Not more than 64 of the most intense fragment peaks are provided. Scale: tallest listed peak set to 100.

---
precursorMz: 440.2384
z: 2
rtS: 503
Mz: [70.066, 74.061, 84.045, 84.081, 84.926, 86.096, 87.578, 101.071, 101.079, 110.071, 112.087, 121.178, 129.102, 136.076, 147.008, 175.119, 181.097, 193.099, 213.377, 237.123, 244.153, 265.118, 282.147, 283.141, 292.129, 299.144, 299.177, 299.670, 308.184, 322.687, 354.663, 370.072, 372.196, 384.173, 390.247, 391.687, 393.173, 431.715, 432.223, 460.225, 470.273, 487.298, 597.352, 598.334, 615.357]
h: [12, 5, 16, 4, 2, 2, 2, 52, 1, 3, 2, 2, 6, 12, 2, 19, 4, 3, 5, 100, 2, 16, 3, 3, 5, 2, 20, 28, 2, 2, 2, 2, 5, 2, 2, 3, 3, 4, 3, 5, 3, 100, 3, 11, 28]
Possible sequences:
1) TYQPSKR	95%
Theoretical neutral mass: 878.4610 Da
Cleavages seen: 4 of 6
Precursor neutral mass: 878.462 Da
Order not fixed by the main ion series: T1-Y2, S5-K6
Matched peaks: 175.119 -> y1, 390.247 -> y3, 487.298 -> y4, 244.153 -> y4^2, 615.357 -> y5, 308.184 -> y5^2, 265.118 -> b2, 393.173 -> b3, 470.273 -> y4-NH3, 597.352 -> y5-H2O, 598.334 -> y5-NH3, 299.177 -> y5-H2O^2, 299.670 -> y5-NH3^2, 74.061 -> a1, 237.123 -> a2, 292.129 -> internal YQ, 70.066 -> immonium P, 84.045 -> immonium Q-NH3, 84.081 -> immonium K-NH3, 101.071 -> immonium Q, 112.087 -> immonium R-NH3, 136.076 -> immonium Y

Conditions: The sample material stems from Maribacter sp. MAR_2009_72. Sample conditions: strain: MAR_2009_72 (DSM 29384); material: cells; medium: HaHa_100V with 0.3 g/L casamino acids; treatment: galactose; dose: 2 g/L; time: harvest at OD600 0.25. Enzyme: trypsin. Fragmentation was carried out by HCD, with Q Exactive HF as the instrument.